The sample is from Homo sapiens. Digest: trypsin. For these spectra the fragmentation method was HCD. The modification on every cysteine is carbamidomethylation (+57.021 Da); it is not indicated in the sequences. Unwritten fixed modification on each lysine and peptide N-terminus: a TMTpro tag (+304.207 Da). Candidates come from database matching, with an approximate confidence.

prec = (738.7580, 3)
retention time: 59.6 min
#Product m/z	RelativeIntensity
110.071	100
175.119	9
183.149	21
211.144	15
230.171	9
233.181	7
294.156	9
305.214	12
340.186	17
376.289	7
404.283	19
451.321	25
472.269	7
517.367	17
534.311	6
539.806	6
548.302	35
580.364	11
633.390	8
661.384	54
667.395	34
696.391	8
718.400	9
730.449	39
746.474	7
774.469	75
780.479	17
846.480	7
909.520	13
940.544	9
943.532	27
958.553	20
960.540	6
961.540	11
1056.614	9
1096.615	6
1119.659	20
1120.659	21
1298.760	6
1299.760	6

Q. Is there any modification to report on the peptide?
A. No, there is none to report.

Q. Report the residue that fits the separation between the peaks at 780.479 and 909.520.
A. Delta = 129.041; match: glutamate (E) (residue mass 129.043).

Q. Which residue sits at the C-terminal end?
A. Lysine, symbol K.

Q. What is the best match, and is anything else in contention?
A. NELLPSHPLELSEK
Assignment confidence: 99%
Other candidates: none

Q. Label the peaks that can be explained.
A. 451.321: y1 +K, 580.364: y2 +E, 667.395: y3 +S, 780.479: y4 +L, 909.520: y5 +E, 1119.659: y7 +PL, 548.302: b2 +NE, 661.384: b3 +L, 774.469: b4 +L, 958.553: b6 +PS, 940.544: b6-H2O, 633.390: a3, 746.474: a4, 183.149: internal-LP-CO, 211.144: internal-LP, 340.186: internal-PLE, 110.071: Imm-H, 305.214: whole tag, 1120.659: y7 isotope

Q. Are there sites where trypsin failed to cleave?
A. Missed cleavages: none.

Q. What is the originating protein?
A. Proteasome maturation protein (POMP, Q9Y244), residues 40 to 53.